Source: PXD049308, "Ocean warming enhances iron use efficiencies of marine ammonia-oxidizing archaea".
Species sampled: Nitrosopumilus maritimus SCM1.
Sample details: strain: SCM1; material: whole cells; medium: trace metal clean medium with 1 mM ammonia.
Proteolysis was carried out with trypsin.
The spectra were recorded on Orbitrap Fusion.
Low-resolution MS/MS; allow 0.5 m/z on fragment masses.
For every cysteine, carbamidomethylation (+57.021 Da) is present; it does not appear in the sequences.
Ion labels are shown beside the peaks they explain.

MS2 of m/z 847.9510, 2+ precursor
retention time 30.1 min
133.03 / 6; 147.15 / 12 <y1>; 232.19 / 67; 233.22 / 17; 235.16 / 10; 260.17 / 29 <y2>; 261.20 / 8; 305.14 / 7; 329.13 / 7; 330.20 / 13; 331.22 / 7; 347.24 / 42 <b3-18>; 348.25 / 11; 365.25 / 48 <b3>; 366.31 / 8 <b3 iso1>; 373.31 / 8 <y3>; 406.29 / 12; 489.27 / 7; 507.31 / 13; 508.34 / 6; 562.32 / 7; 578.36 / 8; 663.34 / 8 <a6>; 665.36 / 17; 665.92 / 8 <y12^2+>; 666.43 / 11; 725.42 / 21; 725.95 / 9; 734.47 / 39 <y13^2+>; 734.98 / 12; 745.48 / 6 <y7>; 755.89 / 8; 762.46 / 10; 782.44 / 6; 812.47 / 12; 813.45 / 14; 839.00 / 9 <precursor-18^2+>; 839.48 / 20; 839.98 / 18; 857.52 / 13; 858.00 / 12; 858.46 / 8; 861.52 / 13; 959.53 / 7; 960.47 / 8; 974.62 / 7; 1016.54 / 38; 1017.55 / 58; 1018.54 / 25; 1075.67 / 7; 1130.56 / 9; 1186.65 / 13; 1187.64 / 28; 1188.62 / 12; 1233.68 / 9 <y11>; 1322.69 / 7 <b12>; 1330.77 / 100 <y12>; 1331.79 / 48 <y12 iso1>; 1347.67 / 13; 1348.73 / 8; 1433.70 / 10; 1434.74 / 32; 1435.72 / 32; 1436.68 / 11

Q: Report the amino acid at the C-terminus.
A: K, lysine.

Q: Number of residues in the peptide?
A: Residues: 15.

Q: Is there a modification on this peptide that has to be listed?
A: No, none.

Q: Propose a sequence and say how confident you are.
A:
* NLHPTQQMGISDLLK: very strong

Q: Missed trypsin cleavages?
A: None present.

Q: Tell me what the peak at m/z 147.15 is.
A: m/z 147.15, ion y1, the last residue (K), charge 1+.